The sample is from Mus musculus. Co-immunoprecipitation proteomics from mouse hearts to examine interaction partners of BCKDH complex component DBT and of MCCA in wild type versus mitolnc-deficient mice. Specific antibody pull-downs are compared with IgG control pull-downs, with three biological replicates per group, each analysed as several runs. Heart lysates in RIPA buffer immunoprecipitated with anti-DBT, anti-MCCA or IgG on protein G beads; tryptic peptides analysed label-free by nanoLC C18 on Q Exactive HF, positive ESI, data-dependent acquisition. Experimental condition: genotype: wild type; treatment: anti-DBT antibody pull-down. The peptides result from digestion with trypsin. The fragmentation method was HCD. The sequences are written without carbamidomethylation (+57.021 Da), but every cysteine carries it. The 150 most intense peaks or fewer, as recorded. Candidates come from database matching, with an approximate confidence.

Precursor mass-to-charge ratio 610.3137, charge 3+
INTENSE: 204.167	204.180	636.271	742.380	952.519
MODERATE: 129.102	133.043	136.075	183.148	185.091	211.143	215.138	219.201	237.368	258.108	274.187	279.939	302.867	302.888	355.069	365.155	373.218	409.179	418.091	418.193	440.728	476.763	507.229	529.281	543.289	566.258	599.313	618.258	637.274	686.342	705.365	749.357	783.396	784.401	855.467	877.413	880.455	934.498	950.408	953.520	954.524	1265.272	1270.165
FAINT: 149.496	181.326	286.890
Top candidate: [+42.0106]-GQHAAEIQPLAQSHATK (medium)
Observed mass: 1827.919 Da
Fragment annotation:
- y_1-18, 129.102
- b_3, 365.155
- internal-HAAE, 409.179
- y_9^2+, 476.763
- b_5, 507.229
- y_5, 543.289
- b_6-18, 618.258
- b_6, 636.271
- b_6 13C, 637.274
- y_7, 742.380
- b_7, 749.357
- y_8, 855.467
- b_8, 877.413
- y_9-18, 934.498
- y_9, 952.519
- y_9 13C, 953.520
- y_9 13C2, 954.524